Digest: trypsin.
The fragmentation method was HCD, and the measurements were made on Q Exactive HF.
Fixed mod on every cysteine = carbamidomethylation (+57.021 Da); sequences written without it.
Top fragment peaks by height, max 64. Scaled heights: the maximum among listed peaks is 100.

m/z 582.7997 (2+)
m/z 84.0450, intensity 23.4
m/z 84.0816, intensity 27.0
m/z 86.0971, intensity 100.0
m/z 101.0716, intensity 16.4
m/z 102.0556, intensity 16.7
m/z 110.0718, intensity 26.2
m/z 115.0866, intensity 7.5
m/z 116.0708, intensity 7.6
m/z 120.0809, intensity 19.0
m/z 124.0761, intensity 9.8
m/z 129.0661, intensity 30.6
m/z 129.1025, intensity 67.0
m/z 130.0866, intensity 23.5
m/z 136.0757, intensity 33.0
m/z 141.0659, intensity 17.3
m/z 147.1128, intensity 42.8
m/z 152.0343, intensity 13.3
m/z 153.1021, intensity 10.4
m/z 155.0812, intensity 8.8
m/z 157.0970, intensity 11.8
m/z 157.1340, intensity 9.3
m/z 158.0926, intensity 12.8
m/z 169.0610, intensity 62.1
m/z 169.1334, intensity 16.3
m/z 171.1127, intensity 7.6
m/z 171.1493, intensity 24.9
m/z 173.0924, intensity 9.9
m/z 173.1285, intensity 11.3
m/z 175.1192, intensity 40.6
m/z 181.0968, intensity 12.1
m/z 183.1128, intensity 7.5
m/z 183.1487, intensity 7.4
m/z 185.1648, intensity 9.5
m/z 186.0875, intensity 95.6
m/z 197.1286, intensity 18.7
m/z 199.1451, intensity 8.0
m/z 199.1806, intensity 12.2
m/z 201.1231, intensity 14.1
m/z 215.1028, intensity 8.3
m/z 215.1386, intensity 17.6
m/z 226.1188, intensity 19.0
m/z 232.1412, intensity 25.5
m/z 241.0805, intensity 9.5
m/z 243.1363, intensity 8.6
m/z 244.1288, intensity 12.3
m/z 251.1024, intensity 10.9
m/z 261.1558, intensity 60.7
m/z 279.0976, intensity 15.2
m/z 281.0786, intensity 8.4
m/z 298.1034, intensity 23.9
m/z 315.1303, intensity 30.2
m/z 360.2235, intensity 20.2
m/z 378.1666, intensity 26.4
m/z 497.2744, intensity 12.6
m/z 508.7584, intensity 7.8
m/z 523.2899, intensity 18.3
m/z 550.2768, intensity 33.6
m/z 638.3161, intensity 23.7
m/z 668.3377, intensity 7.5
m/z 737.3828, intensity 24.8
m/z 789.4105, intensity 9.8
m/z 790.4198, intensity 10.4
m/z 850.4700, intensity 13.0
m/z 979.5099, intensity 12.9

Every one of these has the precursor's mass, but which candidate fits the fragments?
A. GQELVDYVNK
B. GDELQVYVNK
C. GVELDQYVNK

Final answer: A, GQELVDYVNK.

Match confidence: very high
Annotated peaks:
mz,ion
84.0450,immonium E-H2O
84.0816,immonium K-NH3
86.0971,immonium L/I
101.0716,immonium Q
102.0556,immonium E
129.1025,y1-H2O
130.0866,y1-NH3
136.0757,immonium Y
147.1128,y1
158.0926,a2
169.0610,b2-NH3
186.0875,b2
215.1028,internal VD
215.1386,internal EL-CO
243.1363,internal EL
244.1288,y2-NH3
251.1024,internal DY-CO
261.1558,y2
279.0976,internal DY
298.1034,b3-NH3
315.1303,b3
360.2235,y3
378.1666,internal VDY
523.2899,y4
638.3161,y5
737.3828,y6
850.4700,y7
979.5099,y8